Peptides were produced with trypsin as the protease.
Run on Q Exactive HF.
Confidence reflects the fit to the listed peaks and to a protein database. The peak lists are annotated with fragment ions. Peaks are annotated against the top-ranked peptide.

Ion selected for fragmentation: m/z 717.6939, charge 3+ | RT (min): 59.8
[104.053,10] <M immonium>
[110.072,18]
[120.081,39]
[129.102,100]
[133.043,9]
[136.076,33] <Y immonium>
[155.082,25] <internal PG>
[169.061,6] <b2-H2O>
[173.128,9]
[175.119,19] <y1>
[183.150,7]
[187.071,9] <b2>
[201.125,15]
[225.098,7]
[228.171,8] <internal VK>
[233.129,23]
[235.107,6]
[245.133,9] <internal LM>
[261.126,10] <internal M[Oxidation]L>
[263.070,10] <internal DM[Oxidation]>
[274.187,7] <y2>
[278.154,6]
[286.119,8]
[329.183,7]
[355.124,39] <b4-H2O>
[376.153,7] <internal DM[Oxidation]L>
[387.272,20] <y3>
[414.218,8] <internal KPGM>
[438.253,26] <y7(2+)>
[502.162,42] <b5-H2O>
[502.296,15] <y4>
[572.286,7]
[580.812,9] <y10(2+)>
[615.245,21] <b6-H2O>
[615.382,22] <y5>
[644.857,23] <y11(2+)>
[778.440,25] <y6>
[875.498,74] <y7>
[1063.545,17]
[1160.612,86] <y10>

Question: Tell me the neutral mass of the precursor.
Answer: 2150.060 Da, where the mass equals 3 times (m/z − 1.00728).

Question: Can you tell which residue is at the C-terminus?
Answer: Arginine (R).

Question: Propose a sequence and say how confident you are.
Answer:
- EGADM[Oxidation]LMVKPGMPYLDIVR 98%